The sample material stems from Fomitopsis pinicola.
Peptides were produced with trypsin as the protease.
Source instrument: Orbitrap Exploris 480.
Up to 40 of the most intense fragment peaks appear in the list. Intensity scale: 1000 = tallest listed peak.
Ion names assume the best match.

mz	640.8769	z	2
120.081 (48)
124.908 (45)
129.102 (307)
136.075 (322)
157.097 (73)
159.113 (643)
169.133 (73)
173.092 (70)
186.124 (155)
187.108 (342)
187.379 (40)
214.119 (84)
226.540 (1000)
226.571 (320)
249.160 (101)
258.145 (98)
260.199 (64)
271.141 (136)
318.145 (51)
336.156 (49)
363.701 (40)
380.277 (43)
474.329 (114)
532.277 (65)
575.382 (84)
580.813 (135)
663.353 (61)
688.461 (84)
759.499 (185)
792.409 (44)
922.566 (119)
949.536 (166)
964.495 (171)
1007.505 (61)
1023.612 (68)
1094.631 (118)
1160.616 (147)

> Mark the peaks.
y1-H2O = 129.102 | imm(Y) = 136.075 | a2 = 159.113 | b2 = 187.108 | b3 = 258.145 | y2 = 260.199 | ATY-H2O internal = 318.145 | ATY internal = 336.156 | y4 = 474.329 | y5 = 575.382 | y6 = 688.461 | y7 = 759.499 | y8 = 922.566 | y9 = 1023.612

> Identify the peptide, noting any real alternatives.
SVATYAITTLLK, 99%
Likely also present: GVNVIYDPVGMIKDC(cam)LK [z=3] - b2 = 157.097 | b3 = 271.141 | y5 = 663.353 | y8 = 964.495 | y10 = 1160.616